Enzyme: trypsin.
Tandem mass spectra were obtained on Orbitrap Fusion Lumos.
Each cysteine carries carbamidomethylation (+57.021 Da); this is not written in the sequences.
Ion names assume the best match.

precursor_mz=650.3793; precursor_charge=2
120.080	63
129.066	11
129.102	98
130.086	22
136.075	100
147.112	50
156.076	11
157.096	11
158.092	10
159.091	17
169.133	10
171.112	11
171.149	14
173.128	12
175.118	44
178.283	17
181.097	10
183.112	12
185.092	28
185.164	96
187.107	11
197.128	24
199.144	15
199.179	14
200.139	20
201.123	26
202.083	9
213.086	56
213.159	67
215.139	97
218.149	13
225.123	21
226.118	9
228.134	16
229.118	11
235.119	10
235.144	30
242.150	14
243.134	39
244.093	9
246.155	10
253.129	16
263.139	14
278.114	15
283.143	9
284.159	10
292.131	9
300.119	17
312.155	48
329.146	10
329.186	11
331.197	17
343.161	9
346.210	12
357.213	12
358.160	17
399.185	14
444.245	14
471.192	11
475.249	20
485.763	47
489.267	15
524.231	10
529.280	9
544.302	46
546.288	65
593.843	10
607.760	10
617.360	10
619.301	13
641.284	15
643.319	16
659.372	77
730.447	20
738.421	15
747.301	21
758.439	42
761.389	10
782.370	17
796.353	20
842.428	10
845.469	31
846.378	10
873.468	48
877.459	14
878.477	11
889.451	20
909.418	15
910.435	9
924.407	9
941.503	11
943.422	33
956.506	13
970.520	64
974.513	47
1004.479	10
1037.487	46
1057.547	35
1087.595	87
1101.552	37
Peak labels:
147.11 → y1+ +K
489.27 → y4+ +DQV
617.36 → y5+ +K
730.45 → y6+ +L
845.47 → y7+ +D
974.51 → y8+ +E
1087.60 → y9+ +L
544.30 → y9++
593.84 → y10++ +V
213.16 → b2+ +LV
129.10 → y1-H2O+
130.09 → y1-NH3+
357.21 → y3-NH3+
956.51 → y8-H2O+
185.16 → a2+
343.16 → internal-DQV
358.16 → internal-LED
Assignment: LVLEDLKDQVK
Estimated probability: 99%
Alternatives: none close
Mods: none | Mass error: -0.4 ppm | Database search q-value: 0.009 | Stretches of unproven order: D8-V10